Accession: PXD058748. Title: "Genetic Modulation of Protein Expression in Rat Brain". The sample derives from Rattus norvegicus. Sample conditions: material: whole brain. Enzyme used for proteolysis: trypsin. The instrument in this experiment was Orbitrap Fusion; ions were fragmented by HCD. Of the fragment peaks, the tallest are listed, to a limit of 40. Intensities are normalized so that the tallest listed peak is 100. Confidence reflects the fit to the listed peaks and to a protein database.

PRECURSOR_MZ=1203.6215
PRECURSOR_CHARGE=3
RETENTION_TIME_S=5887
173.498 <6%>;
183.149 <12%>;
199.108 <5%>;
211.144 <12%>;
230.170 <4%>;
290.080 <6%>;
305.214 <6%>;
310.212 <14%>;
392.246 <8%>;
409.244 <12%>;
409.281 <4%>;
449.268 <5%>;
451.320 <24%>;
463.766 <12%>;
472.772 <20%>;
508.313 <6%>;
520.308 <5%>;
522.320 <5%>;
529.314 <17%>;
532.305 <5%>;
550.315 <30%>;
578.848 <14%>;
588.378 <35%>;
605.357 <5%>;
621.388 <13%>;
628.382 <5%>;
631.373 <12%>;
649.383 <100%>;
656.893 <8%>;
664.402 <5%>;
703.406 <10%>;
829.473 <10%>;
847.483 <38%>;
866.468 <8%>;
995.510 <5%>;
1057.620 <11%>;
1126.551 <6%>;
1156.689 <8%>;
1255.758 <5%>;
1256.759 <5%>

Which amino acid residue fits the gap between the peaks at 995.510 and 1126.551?
Taking the difference yields 131.041, in agreement with methionine (M), residue mass 131.040.

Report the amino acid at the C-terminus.
K = lysine.

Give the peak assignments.
451.320 is y1; 588.378 is y2; 703.406 is y3; 866.468 is y4; 995.510 is y5; 1126.551 is y6; 392.246 is b1; 449.268 is b2; 550.315 is b3; 649.383 is b4; 847.483 is b6; 1057.620 is b8; 1156.689 is b9; 1255.758 is b10; 532.305 is b3-H2O; 631.373 is b4-H2O; 829.473 is b6-H2O; 522.320 is a3; 621.388 is a4; 183.149 is int. PL-CO; 199.108 is int. PT; 211.144 is int. PL; 290.080 is int. C(+57.02)E; 310.212 is int. PLV; 409.244 is int. PTPL; 409.281 is int. PLVV; 508.313 is int. PTPLV; 305.214 is tag ion; 1256.759 is b10 M+1

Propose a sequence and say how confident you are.
#1 (+304.21)-SGTVPTPLVVGLGAAC(+57.02)ELAQQEMEYDHK(+304.21) (high)

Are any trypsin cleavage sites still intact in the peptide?
Missed sites: 0.

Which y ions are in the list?
y1, y2, y3, y4, y5 and y6.